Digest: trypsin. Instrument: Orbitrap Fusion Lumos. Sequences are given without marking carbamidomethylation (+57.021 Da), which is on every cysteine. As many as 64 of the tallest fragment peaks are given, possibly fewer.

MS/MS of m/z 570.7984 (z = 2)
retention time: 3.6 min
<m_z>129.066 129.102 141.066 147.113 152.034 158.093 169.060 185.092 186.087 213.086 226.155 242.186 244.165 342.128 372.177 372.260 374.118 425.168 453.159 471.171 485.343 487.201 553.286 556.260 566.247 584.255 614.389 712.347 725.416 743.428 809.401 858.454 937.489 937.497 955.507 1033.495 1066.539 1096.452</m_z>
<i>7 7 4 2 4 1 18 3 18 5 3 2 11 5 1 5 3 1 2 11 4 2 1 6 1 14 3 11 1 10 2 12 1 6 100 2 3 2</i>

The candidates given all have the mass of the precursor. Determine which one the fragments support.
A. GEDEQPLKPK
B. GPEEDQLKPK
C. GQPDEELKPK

Answer C: GQPDEELKPK.

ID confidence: 99%
Interpreted peaks:
m/z 147.113: y1
m/z 244.165: y2
m/z 372.260: y3
m/z 485.343: y4
m/z 614.389: y5
m/z 743.428: y6
m/z 858.454: y7
m/z 955.507: y8
m/z 186.087: b2
m/z 129.102: y1-18
m/z 226.155: y2-18
m/z 725.416: y6-18
m/z 937.497: y8-18
m/z 1066.539: y9-17
m/z 169.060: b2-17
m/z 158.093: a2
m/z 185.092: int PD-28
m/z 213.086: int PD
m/z 242.186: int LK
m/z 342.128: int PDE
m/z 372.177: int EEL
m/z 374.118: int DEE
m/z 471.171: int PDEE
m/z 487.201: int DEEL
m/z 584.255: int PDEEL
m/z 712.347: int PDEELK